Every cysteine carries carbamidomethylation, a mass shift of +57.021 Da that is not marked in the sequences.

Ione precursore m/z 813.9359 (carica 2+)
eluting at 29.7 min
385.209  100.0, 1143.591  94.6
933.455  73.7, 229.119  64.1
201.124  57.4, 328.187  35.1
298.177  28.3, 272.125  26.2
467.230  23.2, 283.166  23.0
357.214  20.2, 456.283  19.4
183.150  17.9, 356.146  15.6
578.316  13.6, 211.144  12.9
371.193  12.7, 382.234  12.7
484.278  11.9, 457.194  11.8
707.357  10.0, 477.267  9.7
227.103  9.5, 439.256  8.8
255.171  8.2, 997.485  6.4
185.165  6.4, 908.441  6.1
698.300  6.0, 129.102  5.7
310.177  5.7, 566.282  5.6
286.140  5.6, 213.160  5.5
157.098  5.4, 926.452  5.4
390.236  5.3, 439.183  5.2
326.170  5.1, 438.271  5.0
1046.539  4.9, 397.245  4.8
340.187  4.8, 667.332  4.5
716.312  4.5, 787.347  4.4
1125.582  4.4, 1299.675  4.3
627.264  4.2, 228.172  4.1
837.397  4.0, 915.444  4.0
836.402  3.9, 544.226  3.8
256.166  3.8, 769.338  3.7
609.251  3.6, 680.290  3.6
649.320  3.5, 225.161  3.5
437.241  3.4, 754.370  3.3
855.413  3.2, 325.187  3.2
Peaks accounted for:
y1-18: 129.102
int(VG): 157.098
int(PL-28): 183.150
int(LV-28): 185.165
a2: 201.124
int(PL): 211.144
int(LV): 213.160
int(PE): 227.103
b2: 229.119
int(VGV): 256.166
b3-18: 310.177
b3: 328.187
int(LPE): 340.187
int(PEE): 356.146
a4: 357.214
b4: 385.209
y4: 390.236
int(PLPE): 437.241
a5: 456.283
int(PEET): 457.194
y9^2: 467.230
y5: 477.267
b5: 484.278
int(PEETS): 544.226
int(PLPEE): 566.282
y6: 578.316
int(PLPEET): 667.332
y7: 707.357
y8: 836.402
y8 iso1: 837.397
y9-18: 915.444
y9: 933.455
y10: 1046.539
y11-18: 1125.582
y11: 1143.591
y13: 1299.675
Top hit: DLVGVPLPEETSTAAK
Match confidence: confident
Modifications: none | Formula: C71H119N17O26 | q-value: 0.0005 | Observed mass: 1625.857 Da

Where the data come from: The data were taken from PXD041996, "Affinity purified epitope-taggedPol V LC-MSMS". The material is from Arabidopsis thaliana. The sample: strain: T87 cell line; material: cultured cells; genotype: stably expressing 3xFLAG-10xHis-NRPE1 and GFP; extract: anti-FLAG affinity purified Pol V complex; medium: JPL3 medium. Protease used: trypsin. Instrument: Q Exactive, HCD.